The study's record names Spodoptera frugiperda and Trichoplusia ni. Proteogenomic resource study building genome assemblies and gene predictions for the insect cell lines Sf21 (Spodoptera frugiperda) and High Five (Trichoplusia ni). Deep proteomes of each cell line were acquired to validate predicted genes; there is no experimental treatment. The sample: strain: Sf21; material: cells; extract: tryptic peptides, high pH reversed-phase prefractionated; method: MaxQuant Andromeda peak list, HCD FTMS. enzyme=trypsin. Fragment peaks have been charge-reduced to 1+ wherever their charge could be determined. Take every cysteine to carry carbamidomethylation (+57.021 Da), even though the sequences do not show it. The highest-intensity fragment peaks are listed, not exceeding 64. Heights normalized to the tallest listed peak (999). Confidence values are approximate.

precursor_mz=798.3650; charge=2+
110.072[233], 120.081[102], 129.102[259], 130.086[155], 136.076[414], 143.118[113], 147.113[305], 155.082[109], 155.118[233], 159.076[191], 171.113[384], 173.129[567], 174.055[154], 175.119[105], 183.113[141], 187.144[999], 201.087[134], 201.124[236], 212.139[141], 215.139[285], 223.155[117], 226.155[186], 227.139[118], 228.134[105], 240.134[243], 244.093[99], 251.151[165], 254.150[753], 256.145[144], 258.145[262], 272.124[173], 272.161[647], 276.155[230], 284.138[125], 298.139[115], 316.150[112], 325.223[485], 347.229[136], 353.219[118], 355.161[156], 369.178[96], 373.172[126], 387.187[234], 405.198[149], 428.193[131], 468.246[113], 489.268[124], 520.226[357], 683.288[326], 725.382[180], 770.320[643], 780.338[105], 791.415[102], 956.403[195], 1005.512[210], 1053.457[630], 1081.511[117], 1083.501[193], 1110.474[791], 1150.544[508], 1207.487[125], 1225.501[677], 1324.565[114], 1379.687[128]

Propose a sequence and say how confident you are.
LGTVDGPWSYDEEK
Conf.: 99%

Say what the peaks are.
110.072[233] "?", 120.081[102] "?", 129.102[259] "y1-18", 130.086[155] "y1-17", 136.076[414] "Y immonium", 143.118[113] "a2", 147.113[305] "y1", 155.082[109] "internal GP", 155.118[233] "?", 159.076[191] "internal GT", 171.113[384] "b2", 173.129[567] "internal TV-28", 174.055[154] "?", 175.119[105] "?", 183.113[141] "internal TV-18", 187.144[999] "?", 201.087[134] "?", 201.124[236] "internal TV", 212.139[141] "?", 215.139[285] "?", 223.155[117] "?", 226.155[186] "?", 227.139[118] "?", 228.134[105] "?", 240.134[243] "?", 244.093[99] "?", 251.151[165] "?", 254.150[753] "b3-18", 256.145[144] "internal PW-28", 258.145[262] "y2-18", 272.124[173] "internal VDG", 272.161[647] "b3", 276.155[230] "y2", 284.138[125] "internal PW", 298.139[115] "internal TVD-18", 316.150[112] "internal TVD", 325.223[485] "?", 347.229[136] "?", 353.219[118] "b4-18", 355.161[156] "?", 369.178[96] "internal VDGP", 373.172[126] "internal GTVD", 387.187[234] "y3-18", 405.198[149] "y3", 428.193[131] "internal GPWS", 468.246[113] "b5-18", 489.268[124] "?", 520.226[357] "y4", 683.288[326] "y5", 725.382[180] "?", 770.320[643] "y6", 780.338[105] "?", 791.415[102] "?", 956.403[195] "y7", 1005.512[210] "?", 1053.457[630] "y8", 1081.511[117] "?", 1083.501[193] "?", 1110.474[791] "y9", 1150.544[508] "?", 1207.487[125] "y10-18", 1225.501[677] "y10", 1324.565[114] "y11", 1379.687[128] "?"

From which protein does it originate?
Polypeptide N-acetylgalactosaminyltransferase (LOC118264973, A0A9R0CYB3, Spodoptera frugiperda), residues 531 to 544; the same sequence is also encoded elsewhere (other genes: 1).

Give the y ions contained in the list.
y1, y2, y3, y4, y5, y6, y7, y8, y9, y10 and y11.